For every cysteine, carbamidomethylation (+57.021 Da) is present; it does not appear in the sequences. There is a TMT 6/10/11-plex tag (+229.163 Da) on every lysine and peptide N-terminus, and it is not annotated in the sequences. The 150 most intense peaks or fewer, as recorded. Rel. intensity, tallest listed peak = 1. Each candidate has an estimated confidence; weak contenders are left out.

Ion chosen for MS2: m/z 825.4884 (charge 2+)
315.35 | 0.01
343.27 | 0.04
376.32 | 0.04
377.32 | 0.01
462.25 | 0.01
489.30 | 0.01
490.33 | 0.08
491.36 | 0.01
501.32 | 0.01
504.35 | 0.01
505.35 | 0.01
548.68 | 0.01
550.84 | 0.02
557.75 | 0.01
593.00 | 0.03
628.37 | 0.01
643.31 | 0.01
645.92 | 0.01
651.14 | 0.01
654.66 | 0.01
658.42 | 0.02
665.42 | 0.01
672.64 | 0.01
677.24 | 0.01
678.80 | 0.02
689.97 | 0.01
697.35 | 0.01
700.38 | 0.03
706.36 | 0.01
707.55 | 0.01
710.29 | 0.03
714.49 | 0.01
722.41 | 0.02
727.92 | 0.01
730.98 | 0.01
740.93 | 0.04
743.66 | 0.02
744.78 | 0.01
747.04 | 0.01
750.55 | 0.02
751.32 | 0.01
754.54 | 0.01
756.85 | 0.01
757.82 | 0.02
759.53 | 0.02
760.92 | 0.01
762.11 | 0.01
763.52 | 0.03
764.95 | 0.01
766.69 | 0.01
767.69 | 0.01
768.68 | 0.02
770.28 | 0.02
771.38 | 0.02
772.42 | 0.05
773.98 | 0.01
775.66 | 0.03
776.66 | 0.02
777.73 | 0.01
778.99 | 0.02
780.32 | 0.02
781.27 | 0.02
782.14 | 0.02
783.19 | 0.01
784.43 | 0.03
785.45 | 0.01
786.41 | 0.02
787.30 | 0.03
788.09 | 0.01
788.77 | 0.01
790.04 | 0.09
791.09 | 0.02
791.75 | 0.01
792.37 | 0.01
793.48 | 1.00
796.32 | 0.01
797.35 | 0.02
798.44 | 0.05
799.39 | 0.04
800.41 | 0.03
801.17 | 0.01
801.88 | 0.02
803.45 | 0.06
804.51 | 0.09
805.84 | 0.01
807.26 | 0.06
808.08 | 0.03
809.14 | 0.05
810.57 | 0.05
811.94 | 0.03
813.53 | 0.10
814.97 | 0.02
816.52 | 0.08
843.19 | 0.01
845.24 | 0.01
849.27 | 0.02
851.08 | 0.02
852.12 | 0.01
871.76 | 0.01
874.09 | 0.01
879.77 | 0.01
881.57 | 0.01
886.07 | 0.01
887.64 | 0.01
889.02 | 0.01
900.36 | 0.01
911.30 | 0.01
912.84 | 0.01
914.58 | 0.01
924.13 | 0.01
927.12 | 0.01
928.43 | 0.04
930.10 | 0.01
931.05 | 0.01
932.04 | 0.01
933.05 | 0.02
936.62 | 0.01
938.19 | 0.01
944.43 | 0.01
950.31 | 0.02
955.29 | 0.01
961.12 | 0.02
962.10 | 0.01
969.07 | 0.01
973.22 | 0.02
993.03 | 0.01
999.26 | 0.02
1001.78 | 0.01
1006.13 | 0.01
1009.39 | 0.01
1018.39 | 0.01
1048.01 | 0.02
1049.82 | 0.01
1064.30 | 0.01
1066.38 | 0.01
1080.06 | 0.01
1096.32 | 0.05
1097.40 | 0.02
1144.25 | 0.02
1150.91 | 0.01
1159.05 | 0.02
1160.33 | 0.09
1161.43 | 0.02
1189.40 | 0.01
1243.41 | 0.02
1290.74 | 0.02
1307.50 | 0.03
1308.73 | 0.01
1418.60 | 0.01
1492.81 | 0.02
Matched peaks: 343.27: b1+; 376.32: y1+; 377.32: y1+ isotope; 490.33: b2+; 491.36: b2+ isotope; 700.38: b4+; 816.52: precursor-H2O++; 928.43: b6+; 950.31: y6+; 1160.33: y8+; 1161.43: y8+ isotope; 1290.74: y9-NH3+; 1307.50: y9+
Putative peptide: LFPIVEAM[+15.9949]QK (strong)
Precursor error: -0.3 ppm; Cleavages seen: 5 of 9; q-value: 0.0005; Measured neutral mass: 1648.962 Da

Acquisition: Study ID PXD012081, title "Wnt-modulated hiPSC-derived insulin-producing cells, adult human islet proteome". Species of origin: Homo sapiens. The study tests whether modulating Wnt signalling (WNT3A, WNT4, WNT5A, WNT5B, WNT5A plus WNT5B, or the tankyrase inhibitor G007-LK) helps hiPSC-derived stage 7 insulin-producing cells mature toward adult human islets. Cells from three hiPSC lines at stages S6, S7 day 7, S7 day 14 and Wnt-modulated S7 cells, together with pooled adult human islets, were compared by TMT 11-plex global proteomics. Each LC-MS run is one basic-pH fraction of a multiplexed pool, so each run holds all conditions. Recorded for this sample: run type: fraction series; material: hiPSC-derived pancreatic endocrine cells and adult pancreatic islets (mixed in TMT pool); extract: basic pH reversed-phase peptide fraction. The protease here was trypsin. Precursors were fragmented using CID; instrument: Orbitrap Fusion. Expect fragment mass errors of up to 0.5 m/z.